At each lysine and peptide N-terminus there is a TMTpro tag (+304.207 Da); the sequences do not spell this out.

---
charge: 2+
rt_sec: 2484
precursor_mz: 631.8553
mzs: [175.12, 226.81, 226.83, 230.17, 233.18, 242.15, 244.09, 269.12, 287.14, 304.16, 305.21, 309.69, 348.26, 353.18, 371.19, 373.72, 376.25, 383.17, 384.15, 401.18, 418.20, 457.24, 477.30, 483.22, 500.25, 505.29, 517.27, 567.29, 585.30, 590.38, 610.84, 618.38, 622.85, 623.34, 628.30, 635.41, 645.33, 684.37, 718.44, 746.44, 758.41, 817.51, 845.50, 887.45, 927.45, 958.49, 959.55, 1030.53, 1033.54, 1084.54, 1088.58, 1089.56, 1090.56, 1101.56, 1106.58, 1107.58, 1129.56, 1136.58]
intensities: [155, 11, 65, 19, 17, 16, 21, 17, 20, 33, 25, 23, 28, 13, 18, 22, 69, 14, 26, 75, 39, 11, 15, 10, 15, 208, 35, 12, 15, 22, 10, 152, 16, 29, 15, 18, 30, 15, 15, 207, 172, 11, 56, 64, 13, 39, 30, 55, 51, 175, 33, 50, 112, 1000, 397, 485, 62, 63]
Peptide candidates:
- AEIQVNER (confidence 0.99)
Modifications: only the fixed ones; Molecular formula: C47[13C]7H92N14[15N]2O18; Theoretical neutral mass: 1261.6951 Da; Error: +0.7 ppm; Matched intensity: 36%; Protein's organism: Bdellovibrio bacteriovorus; Observed mass: 1261.696 Da
Ions assigned: b2+ at 505.29 | b4+ at 746.44 | y6+ at 758.41 | y1+ at 175.12 | b3+ at 618.38 | y3-NH3+ at 401.18 | b1+ at 376.25 | y7+ at 887.45 | b5+ at 845.50 | y3+ at 418.20 | y4+ at 517.27 | y2+ at 304.16 | b7+ at 1088.58 | b6+ at 959.55 | y5+ at 645.33 | p-NH3++ at 623.34 | a1+ at 348.26 | intact tag at 305.21 | a3+ at 590.38 | y2-NH3+ at 287.14 | internal-EIQ at 371.19 | p-H2O++ at 622.85 | y4-NH3+ at 500.25 | a4+ at 718.44 | y5-NH3+ at 628.30 | a2+ at 477.30 | internal-EIQ-H2O at 353.18 | a5+ at 817.51

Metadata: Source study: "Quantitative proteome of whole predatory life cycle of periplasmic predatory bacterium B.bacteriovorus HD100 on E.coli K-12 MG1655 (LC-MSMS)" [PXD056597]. Sample species: Bdellovibrio bacteriovorus HD100. The sample: strain: HD100 and K-12 MG1655; material: cell pellet; genotype: wild type; medium: Ca/HEPES buffer. Cleavage enzyme: trypsin. Recorded on Orbitrap Fusion Lumos.